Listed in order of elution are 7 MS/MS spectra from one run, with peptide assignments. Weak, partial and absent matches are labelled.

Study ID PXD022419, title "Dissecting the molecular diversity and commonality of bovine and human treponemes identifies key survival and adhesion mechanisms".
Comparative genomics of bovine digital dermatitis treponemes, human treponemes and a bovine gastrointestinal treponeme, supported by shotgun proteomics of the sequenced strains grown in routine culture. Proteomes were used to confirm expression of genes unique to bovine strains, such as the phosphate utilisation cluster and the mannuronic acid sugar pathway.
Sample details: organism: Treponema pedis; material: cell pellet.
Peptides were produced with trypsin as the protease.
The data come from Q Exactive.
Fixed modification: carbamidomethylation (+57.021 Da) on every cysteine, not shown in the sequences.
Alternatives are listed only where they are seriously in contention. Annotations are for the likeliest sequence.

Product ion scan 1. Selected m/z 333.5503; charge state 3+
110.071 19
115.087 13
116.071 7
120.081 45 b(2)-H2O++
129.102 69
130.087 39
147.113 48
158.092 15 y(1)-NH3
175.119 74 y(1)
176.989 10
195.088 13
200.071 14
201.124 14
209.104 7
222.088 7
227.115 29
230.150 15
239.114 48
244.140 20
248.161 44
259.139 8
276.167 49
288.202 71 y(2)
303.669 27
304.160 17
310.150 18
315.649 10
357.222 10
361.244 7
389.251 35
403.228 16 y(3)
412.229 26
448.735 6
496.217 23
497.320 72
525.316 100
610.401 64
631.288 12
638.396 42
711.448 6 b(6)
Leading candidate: KQIIIDLR
Chance of being right: 45%

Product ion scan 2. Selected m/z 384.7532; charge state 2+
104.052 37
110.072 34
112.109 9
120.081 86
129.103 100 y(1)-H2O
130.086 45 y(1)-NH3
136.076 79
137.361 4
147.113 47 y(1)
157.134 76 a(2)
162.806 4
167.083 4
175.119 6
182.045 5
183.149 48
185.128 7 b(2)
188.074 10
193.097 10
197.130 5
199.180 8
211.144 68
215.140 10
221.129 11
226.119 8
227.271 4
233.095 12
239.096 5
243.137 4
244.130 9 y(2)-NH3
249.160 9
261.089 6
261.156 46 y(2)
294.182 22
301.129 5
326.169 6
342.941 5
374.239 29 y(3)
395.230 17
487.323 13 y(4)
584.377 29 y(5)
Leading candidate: ALPLINK
Chance of being right: 90%
Theoretical neutral mass: 767.4905 Da
Cleavages seen: 5 of 6

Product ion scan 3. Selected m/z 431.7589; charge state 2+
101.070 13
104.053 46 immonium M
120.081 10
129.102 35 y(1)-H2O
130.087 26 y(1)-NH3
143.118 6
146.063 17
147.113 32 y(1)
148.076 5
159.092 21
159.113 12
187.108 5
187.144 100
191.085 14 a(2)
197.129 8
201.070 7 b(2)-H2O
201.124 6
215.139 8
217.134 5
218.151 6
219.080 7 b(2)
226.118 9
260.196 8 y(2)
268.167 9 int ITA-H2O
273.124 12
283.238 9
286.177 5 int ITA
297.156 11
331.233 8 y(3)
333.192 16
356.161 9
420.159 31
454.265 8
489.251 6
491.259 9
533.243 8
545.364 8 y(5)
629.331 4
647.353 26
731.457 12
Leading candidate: MSVITAIK
Chance of being right: 95%
Theoretical neutral mass: 861.4994 Da
Cleavages seen: 5 of 7

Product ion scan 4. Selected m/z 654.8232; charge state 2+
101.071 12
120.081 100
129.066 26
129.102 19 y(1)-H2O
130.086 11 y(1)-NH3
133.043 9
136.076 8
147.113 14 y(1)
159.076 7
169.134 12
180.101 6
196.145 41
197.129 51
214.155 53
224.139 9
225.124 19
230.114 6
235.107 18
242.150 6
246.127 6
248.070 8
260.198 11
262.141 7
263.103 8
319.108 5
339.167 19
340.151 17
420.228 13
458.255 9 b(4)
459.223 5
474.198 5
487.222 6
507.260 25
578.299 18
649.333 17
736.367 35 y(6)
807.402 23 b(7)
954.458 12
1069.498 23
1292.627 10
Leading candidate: LKTDDHPAHM[Oxidation]K
Chance of being right: 45%

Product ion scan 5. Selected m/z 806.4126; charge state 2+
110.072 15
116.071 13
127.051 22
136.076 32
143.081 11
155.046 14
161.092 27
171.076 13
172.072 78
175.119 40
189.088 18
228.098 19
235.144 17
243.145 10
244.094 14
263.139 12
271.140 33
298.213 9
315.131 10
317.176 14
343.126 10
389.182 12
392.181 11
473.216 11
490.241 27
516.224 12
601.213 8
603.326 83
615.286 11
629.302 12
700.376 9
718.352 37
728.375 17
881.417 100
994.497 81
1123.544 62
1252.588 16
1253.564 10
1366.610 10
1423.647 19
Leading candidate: unassigned
Seems to contain ions of: TSGNEEIYDIWER, charge 2, m/z 806.37; its peaks: y(1) 175.119, b(2) 189.088, y(3) 490.241, y(4) 603.326, y(5) 718.352, y(6) 881.417, y(7) 994.497, y(8) 1123.544, y(9) 1252.588, y(11) 1423.647

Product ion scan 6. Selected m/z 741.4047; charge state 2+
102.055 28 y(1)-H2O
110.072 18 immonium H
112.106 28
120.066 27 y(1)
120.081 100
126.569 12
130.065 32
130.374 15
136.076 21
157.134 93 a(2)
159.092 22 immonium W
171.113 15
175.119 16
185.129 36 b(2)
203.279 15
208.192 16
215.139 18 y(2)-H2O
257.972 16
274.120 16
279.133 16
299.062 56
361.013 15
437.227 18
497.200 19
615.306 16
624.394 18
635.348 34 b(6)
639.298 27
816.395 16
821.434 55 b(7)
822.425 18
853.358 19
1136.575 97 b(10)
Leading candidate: ALAELHWISDILT
Chance of being right: 85%
Theoretical neutral mass: 1480.7926 Da
Cleavages seen: 5 of 12

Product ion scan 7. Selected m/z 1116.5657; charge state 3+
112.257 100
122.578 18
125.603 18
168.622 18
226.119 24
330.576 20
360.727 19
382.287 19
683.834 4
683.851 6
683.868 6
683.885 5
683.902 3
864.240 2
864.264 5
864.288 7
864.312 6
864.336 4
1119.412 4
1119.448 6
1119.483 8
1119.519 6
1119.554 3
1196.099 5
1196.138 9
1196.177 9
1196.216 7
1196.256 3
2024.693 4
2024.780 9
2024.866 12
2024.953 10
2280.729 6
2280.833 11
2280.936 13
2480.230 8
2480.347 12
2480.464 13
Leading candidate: unknown